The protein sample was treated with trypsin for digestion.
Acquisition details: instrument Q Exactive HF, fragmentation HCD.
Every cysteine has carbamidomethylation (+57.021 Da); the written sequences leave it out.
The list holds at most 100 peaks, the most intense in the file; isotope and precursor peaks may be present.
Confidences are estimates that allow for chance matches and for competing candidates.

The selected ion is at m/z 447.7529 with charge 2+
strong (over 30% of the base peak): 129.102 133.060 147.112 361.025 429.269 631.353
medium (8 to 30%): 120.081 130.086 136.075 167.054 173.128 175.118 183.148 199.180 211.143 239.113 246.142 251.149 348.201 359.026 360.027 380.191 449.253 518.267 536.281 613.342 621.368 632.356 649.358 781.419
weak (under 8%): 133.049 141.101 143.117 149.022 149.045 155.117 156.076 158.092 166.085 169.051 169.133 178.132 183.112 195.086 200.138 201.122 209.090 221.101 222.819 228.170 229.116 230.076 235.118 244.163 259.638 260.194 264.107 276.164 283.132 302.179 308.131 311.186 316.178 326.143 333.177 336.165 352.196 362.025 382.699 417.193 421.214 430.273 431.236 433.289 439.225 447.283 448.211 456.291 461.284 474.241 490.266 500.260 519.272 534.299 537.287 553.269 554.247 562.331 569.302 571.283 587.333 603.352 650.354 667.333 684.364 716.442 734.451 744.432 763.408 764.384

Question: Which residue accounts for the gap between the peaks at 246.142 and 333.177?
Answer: That is a gap of 87.035, so it matches serine (S) (residue mass 87.032).

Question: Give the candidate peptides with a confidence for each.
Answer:
* LPLHTSIN: confident, 99%

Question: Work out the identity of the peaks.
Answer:
133.060	y1+
246.142	y2+
333.177	y3+
571.283	y5+
684.364	y6+
781.419	y7+
211.143	b2+
461.284	b4+
562.331	b5+
649.358	b6+
229.116	y2-NH3+
417.193	y4-NH3+
553.269	y5-H2O+
554.247	y5-NH3+
667.333	y6-NH3+
763.408	y7-H2O+
764.384	y7-NH3+
382.699	y7-NH3++
631.353	b6-H2O+
316.178	b6-H2O++
744.432	b7-H2O+
183.148	a2+
433.289	a4+
621.368	a6+
308.131	int HTS-H2O
326.143	int HTS
348.201	int PLH
352.196	int LHT
439.225	int LHTS
536.281	int PLHTS
537.287	int PLHTS isotope
632.356	b6-H2O+ isotope

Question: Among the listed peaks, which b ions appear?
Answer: b2, b4, b5 and b6.

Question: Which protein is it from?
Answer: Kinesin-like protein KIF11 (Kif11, Q6P9P6), residues 1044 to 1051.

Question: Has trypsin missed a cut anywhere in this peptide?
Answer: It has none.

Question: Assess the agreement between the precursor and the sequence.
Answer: The error is -6.5 ppm, given a calculated m/z of 447.7558.